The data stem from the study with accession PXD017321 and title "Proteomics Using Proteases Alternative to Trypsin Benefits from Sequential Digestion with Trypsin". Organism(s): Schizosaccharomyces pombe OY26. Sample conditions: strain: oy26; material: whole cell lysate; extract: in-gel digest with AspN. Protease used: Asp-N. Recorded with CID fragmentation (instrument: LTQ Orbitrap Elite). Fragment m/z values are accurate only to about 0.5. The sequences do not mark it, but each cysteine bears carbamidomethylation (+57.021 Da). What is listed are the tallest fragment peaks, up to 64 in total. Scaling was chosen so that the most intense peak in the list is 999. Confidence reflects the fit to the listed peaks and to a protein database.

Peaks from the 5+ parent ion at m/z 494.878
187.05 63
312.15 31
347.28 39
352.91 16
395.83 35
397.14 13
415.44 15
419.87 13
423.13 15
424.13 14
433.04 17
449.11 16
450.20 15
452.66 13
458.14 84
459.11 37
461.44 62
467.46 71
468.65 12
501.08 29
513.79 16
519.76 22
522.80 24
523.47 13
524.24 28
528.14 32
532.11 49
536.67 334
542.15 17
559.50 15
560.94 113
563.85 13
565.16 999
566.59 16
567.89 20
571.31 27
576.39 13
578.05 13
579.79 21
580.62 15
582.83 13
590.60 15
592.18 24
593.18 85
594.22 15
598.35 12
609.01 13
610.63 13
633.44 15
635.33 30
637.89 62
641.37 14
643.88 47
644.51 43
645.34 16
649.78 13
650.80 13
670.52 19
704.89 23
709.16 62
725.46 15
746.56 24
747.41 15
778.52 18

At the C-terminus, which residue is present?
Lysine, symbol K.

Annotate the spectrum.
y3	347.28
y10 2+	536.67
y11 2+	593.18
y15 3+	565.16
b7 2+	458.14
b8 2+	522.80
b9 2+	579.79
b10 2+	643.88
a2	187.05

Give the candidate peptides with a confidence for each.
* DVYRLMHENKIAGRIVLDLSK - 99%

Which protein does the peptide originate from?
Alcohol dehydrogenase (adh1, P00332), residues 330 to 350.

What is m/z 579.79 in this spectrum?
Ion b9 2+ is the peak at m/z 579.79: the first 9 residues (DVYRLMHEN), charge 2+.